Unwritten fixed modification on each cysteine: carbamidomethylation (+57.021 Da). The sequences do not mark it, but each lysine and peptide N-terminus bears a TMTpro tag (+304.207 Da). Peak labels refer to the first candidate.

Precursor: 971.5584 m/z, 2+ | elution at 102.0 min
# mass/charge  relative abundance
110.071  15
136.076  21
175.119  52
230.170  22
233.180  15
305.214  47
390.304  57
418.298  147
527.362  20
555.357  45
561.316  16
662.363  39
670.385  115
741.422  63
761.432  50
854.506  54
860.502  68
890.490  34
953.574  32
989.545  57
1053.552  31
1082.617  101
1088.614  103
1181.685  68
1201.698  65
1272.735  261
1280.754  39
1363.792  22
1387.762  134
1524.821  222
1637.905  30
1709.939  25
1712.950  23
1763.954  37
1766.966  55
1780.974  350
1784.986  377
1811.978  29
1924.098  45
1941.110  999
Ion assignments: y1 +R at 175.119, y4 +CLL at 561.316, y5 +T at 662.363, y6 +V at 761.432, y7 +V at 860.502, y8 +E at 989.545, y9 +V at 1088.614, y10 +I at 1201.698, y11 +A at 1272.735, y12 +D at 1387.762, y13 +H at 1524.821, b1 +L at 418.298, b2 +H at 555.357, b3 +D at 670.385, b4 +A at 741.422, b5 +I at 854.506, b6 +V at 953.574, b7 +E at 1082.617, b8 +V at 1181.685, b9 +V at 1280.754, b10-H2O at 1363.792, a1 at 390.304, a2 at 527.362, immonium H at 110.071, tag ion at 305.214
Top candidate: LHDAIVEVVTCLLR - secure
Elemental formula: C80[13C]7H149N21[15N]2O24S
Theoretical neutral mass: 1941.1042 Da
Precursor error: -1.0 ppm
Explained intensity: 48%
Cleavages seen: 11 of 13
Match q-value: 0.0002
Source protein: Dynamin-1-like protein (Dnm1l, O35303)
Taxon: Rattus norvegicus
Precursor neutral mass: 1941.102 Da
Residues whose order the peaks leave open: C11-L13

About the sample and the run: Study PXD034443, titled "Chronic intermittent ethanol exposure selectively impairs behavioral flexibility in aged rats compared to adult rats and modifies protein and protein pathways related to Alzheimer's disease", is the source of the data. Sample origin: Rattus norvegicus. Conditions of this sample: material: hippocampus; time: aged (70 weeks old at start); tmt mix: ethanol gavage and water gavage rats; fraction: 4. Proteins were cut into peptides with trypsin. MS/MS acquired on Q Exactive HF.